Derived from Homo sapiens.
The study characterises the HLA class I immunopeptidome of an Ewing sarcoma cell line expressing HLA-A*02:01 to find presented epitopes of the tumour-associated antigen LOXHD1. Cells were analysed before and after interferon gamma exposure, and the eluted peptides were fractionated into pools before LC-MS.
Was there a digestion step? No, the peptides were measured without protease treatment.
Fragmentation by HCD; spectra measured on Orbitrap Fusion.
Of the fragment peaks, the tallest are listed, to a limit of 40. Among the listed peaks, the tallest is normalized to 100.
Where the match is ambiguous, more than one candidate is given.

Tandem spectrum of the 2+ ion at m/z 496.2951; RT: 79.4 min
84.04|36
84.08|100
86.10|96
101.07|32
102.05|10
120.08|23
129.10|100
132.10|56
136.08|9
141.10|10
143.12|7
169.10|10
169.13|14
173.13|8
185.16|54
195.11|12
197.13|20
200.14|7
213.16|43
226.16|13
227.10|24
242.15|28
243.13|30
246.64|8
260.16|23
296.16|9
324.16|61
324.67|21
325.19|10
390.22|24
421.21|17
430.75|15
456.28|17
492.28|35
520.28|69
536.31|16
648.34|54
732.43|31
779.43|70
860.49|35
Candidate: VLPPEPVQL
Posterior probability: 99%
Mods: none | Chemical formula: C47H78N10O13 | Precursor mass error: +0.7 ppm | Explained intensity: 63% | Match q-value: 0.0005 | From protein: Oxysterol-binding protein-related protein 9 (OSBPL9, Q96SU4) | Precursor neutral mass: 990.576 Da | Order not shown by the fragments: V1-L2, P3-E5, P6-V7
Fragment assignments: [(84.04, "E-H2O immonium"), (86.10, "L/I immonium"), (101.07, "Q immonium"), (102.05, "E immonium"), (132.10, "y1+"), (185.16, "a2+"), (213.16, "b2+"), (242.15, "y2-H2O+"), (243.13, "y2-NH3+"), (260.16, "y2+"), (324.16, "PPE internal"), (325.19, "PVQ internal"), (421.21, "PPEP internal"), (456.28, "y4+"), (520.28, "PPEPV internal"), (536.31, "b5+"), (648.34, "PPEPVQ internal"), (732.43, "b7+"), (779.43, "y7+"), (860.49, "b8+")]